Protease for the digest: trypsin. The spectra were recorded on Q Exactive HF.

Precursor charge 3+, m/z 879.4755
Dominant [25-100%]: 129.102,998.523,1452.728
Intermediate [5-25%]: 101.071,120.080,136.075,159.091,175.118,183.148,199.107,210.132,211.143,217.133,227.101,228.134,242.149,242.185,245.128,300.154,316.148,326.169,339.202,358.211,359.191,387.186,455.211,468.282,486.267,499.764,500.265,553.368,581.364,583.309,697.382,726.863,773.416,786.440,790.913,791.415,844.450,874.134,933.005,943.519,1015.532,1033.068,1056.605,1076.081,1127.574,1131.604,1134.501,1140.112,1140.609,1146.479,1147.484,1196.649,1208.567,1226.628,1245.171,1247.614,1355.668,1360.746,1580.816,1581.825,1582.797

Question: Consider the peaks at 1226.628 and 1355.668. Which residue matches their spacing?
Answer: The peaks are 129.040 apart, matching glutamate (E) with residue mass 129.043.

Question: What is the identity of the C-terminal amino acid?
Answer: Arginine (R).

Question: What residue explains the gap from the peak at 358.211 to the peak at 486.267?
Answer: gap=128.056; residue=glutamine (Q); residue mass=128.059

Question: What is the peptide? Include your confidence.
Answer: FPLQSTVAVIKPEVEPDQQEIIR
How sure: 90%

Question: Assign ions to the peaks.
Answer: {"101.071": "immonium Q", "120.080": "immonium F", "175.118": "y1", "183.148": "internal PL-CO", "199.107": "internal PE-CO", "211.143": "internal PL", "217.133": "a2", "227.101": "internal PE", "242.149": "internal LQ", "242.185": "internal IK", "245.128": "b2", "326.169": "internal PEV", "339.202": "internal PLQ", "358.211": "b3", "359.191": "internal STVA", "455.211": "internal PEVE", "468.282": "internal IKPE", "486.267": "b4", "499.764": "y8^2", "500.265": "y8^2 13C", "697.382": "b13-NH3^2", "726.863": "y12^2", "773.416": "b7", "786.440": "y6", "790.913": "y13^2", "791.415": "y13^2 13C", "844.450": "b8", "943.519": "b9", "998.523": "y8", "1056.605": "b10", "1076.081": "y19^2", "1127.574": "y9", "1131.604": "y20-NH3^2", "1140.112": "y20^2", "1140.609": "y20^2 13C", "1196.649": "y21^2", "1226.628": "y10", "1245.171": "y22^2", "1355.668": "y11", "1452.728": "y12", "1580.816": "y13", "1581.825": "y13 13C"}

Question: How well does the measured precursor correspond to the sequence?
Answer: The calculated m/z is 879.4813, so the error is -6.6 ppm.